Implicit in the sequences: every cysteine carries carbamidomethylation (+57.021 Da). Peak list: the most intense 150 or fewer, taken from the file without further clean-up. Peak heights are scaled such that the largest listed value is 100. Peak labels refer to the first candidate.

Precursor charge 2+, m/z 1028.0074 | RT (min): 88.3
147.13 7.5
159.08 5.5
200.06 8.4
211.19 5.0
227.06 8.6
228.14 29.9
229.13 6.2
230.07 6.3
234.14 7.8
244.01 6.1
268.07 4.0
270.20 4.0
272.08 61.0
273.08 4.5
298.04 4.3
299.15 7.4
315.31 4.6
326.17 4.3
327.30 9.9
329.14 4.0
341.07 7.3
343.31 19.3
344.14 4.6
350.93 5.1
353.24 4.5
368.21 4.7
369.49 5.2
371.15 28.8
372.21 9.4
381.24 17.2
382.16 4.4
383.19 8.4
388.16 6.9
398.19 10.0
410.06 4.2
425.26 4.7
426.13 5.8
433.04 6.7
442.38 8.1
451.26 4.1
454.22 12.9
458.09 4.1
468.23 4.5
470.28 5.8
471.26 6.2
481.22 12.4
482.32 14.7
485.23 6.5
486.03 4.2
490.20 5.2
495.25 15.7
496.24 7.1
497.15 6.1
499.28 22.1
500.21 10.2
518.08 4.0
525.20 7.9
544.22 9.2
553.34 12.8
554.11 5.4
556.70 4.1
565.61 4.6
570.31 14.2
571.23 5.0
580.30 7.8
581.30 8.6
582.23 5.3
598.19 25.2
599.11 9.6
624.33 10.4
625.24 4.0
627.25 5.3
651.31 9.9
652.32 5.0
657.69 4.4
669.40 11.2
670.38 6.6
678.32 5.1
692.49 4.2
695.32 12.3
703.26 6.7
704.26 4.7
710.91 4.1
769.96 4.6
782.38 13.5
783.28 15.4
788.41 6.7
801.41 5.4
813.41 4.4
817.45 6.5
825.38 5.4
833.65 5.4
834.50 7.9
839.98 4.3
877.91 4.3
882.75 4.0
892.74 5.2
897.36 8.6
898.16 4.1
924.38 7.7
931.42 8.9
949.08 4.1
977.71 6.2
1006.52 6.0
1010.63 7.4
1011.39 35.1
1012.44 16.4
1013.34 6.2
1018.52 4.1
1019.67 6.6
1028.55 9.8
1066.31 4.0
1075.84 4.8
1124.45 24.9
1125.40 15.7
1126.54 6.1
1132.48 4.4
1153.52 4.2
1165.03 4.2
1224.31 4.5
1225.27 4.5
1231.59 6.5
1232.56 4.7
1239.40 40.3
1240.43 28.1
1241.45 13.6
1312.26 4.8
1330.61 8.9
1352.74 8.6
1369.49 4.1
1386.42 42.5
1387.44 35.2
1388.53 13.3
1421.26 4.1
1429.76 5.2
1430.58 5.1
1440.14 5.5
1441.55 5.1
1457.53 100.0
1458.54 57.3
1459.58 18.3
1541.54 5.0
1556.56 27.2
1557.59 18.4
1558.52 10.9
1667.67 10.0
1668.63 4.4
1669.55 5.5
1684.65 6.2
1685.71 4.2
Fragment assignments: 1457.53 y13, 272.08 b3, 1458.54 y13 iso1, 1386.42 y12, 1239.40 y11, 1387.44 y12 iso1, 1011.39 y9, 371.15 b4, 1240.43 y11 iso1, 1556.56 y14, 598.19 b6, 1124.45 y10, 499.28 b5, 343.31 a4, 1557.59 y14 iso1, 381.24 y3, 1012.44 y9 iso1, 1125.40 y10 iso1, 495.25 y4, 482.32 b5-NH3, 570.31 a6, 782.38 y7, 481.22 b5-H2O, 695.32 y6, 669.40 b7, 624.33 y5, 1667.67 y15-NH3, 651.31 b7-H2O, 599.11 b6 iso1, 372.21 b4 iso1, 931.42 b9, 897.36 y8, 581.30 b6-NH3, 580.30 b6-H2O, 234.14 y2, 147.13 y1, 496.24 y4 iso1, 788.41 a8, 471.26 a5, 1684.65 y15, 244.01 a3, 159.08 b2, 678.32 y6-NH3, 353.24 b4-H2O, 382.16 y3 iso1, 1668.63 y15-NH3 iso1, 1685.71 y15 iso1, 1369.49 y12-NH3, 625.24 y5 iso1
Sequences that fit:
- TGIVQVAFDINDSAENFSK [secure, 99%]
Mods: none
Calculated monoisotopic mass: 2053.9956 Da
Precursor error: +2.2 ppm
Cleavages seen: 17 of 18
From protein: Aspartate--tRNA ligase (aspS, D6GSA9)
Position in protein: 49-67
Observed mass: 2054.000 Da

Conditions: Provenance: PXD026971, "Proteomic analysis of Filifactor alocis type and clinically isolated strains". organism=Filifactor alocis. The study compares the whole proteomes of a Filifactor alocis reference strain and nine clinical oral isolates by label-free quantification, in triplicate cultures per strain. Strains carrying the RTX toxin gene ftxA are compared with strains lacking it. Sample details: material: cells; medium: fastidious anaerobe agar; time: 3 days; extract: tryptic digest (PreOmics iST). Protease used: trypsin. Fragment spectra were generated by HCD and measured on Orbitrap Fusion. Fragment masses are of low resolution, good to about 0.5 m/z.